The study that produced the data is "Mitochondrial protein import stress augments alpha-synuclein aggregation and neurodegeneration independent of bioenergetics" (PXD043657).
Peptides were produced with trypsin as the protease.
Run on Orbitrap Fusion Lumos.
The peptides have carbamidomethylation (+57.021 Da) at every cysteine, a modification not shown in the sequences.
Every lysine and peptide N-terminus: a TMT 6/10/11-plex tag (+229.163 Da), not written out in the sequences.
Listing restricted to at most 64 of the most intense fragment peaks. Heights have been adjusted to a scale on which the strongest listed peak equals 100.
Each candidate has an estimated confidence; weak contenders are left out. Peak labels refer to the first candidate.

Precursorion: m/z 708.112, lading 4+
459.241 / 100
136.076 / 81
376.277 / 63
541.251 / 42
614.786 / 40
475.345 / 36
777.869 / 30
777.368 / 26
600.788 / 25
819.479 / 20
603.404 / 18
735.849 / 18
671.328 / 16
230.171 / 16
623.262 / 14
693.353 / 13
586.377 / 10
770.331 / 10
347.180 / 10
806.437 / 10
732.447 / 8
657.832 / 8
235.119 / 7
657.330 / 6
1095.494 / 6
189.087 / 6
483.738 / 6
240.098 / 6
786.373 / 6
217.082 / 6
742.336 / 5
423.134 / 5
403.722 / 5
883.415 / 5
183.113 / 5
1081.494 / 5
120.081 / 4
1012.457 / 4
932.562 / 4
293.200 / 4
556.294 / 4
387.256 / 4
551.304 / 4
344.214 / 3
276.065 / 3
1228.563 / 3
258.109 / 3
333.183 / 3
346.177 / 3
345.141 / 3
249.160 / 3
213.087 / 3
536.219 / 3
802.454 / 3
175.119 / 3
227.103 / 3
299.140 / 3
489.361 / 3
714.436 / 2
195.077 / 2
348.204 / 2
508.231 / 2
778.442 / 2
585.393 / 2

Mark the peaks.
376.28 (y_1 +K); 475.35 (y_2 +V); 603.40 (y_3 +Q); 732.45 (y_4 +E); 819.48 (y_5 +S); 932.56 (y_6 +L); 344.21 (b_1 +N); 459.24 (b_2 +D); 556.29 (b_3 +P); 693.35 (b_4 +H); 347.18 (b_4++); 806.44 (b_5 +L); 403.72 (b_5++); 483.74 (b_6++ +C); 1081.49 (b_7 +D); 541.25 (b_7++); 1228.56 (b_8 +F); 614.79 (b_8++); 671.33 (b_9++ +I); 735.85 (b_10++ +E); 786.37 (b_11++ +T); 585.39 (y_3-H2O); 586.38 (y_3-NH3); 714.44 (y_4-H2O); 802.45 (y_5-NH3); 777.37 (b_11-H2O++); 778.44 (a_5); 189.09 (int(SE-CO)); 213.09 (int(DP)); 217.08 (int(SE)); 235.12 (int(PH)); 240.10 (int(EQ-H2O)); 258.11 (int(EQ)); 276.07 (int(CD)); 345.14 (int(SEQ)); 348.20 (int(PHL)); 423.13 (int(CDF)); 508.23 (int(PHLC)); 536.22 (int(LCDF)); 623.26 (int(PHLCD)); 770.33 (int(PHLCDF)); 120.08 (immonium F); 136.08 (immonium Y); 230.17 (whole tag); 777.87 (b_11-H2O++ M+1)

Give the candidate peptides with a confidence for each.
NDPHLCDFIETYYLSEQVK - 99%

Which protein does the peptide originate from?
Ferritin heavy chain (Fth1, P09528), residues 126 to 144.